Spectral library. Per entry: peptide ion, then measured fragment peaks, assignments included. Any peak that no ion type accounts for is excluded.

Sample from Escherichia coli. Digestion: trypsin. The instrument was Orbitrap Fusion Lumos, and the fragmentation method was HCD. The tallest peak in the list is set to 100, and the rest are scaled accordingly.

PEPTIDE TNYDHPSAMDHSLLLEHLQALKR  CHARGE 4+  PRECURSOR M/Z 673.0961
-----
{175.119, 16} = y1+
{188.104, 6} = a2+
{216.099, 29} = b2+
{242.151, 7} = int. LQ
{242.187, 24} = int. LK
{253.094, 11} = int. DH
{364.744, 8} = y6++
{416.158, 9} = int. YDH
{433.274, 14} = y7++
{487.337, 14} = y4+
{494.190, 7} = b4+
{519.981, 12} = y13+++
{610.879, 15} = y10++
{615.396, 34} = y5+
{619.324, 8} = y21++++
{619.574, 12} = y21++++ isotope
{631.249, 11} = b5+
{635.254, 12} = b11++
{647.833, 10} = y22++++
{648.085, 10} = y22++++ isotope
{654.634, 11} = b17+++
{654.969, 15} = b17+++ isotope
{667.422, 14} = y11++
{668.593, 39} = precursor-H2O++++
{668.843, 100} = precursor-NH3++++
{669.092, 75} = precursor-NH3++++ isotope
{678.770, 10} = b12++
{687.044, 51} = y18+++
{710.938, 33} = y12++
{711.440, 36} = y12++ isotope
{728.480, 17} = y6+
{732.731, 19} = y19+++
{735.313, 6} = b13++
{771.074, 13} = y20+++
{779.466, 8} = y13++
{791.855, 9} = b14++
{825.428, 41} = y21+++
{865.538, 6} = y7+
{912.918, 15} = b16++
{1030.062, 27} = y18++
{1107.664, 7} = y9+
{1132.439, 20} = b10+
-----
How sure: 0.99

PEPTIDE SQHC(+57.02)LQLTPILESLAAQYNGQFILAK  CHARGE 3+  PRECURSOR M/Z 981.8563
-----
{183.150, 11} = int. PI-CO
{211.145, 8} = int. PI
{218.151, 41} = y2+
{243.135, 8} = int. LE
{324.230, 11} = int. PIL
{331.236, 58} = y3+
{444.320, 18} = y4+
{453.273, 14} = int. PILE
{524.258, 4} = b9-H2O++
{533.264, 9} = b9++
{540.305, 6} = int. PILES
{589.806, 16} = b10++
{591.321, 6} = y10++
{591.389, 17} = y5+
{626.275, 8} = b5+
{646.348, 12} = b11++
{662.361, 5} = y12++
{701.864, 7} = b12-H2O++
{710.870, 19} = b12++
{719.449, 6} = y6+
{745.381, 34} = b13-H2O++
{754.334, 13} = b6+
{754.385, 23} = b13++
{776.470, 25} = y7+
{801.923, 38} = b14-H2O++
{810.928, 17} = b14++
{837.441, 23} = b15-H2O++
{846.447, 50} = b15++
{867.418, 26} = b7+
{872.961, 12} = b16-H2O++
{881.965, 35} = b16++
{890.514, 57} = y8+
{936.990, 7} = b17-H2O++
{937.488, 9} = b17-NH3++
{945.995, 44} = b17++
{950.455, 27} = b8-H2O+
{968.466, 62} = b8+
{975.852, 9} = precursor-H2O+++
{976.184, 28} = precursor-NH3+++
{988.549, 5} = y18++
{1018.521, 6} = b18-H2O++
{1027.527, 32} = b18++
{1036.544, 6} = y9-NH3+
{1053.577, 100} = y9+
{1084.548, 13} = b19++
{1113.059, 5} = b20++
{1164.611, 16} = y10-NH3+
{1177.088, 7} = b21++
{1177.591, 13} = b21++ isotope
{1178.603, 27} = b10+
{1181.636, 69} = y10+
{1235.649, 12} = y11-NH3+
{1250.623, 14} = b22++
{1252.674, 96} = y11+
{1291.687, 9} = b11+
{1298.659, 12} = b23-NH3++
{1306.685, 13} = y12-NH3+
{1307.166, 34} = b23++
{1323.711, 77} = y12+
{1355.200, 5} = b24-NH3++
{1363.709, 27} = b24++
{1390.718, 5} = b25-NH3++
{1399.227, 11} = b25++
{1420.731, 9} = b12+
{1436.799, 6} = y13+
{1489.754, 6} = b13-H2O+
{1507.768, 5} = b13+
{1523.828, 11} = y14+
{1620.850, 5} = b14+
{1652.870, 5} = y15+
{1691.884, 7} = b15+
{1762.922, 8} = b16+
-----
How sure: 0.99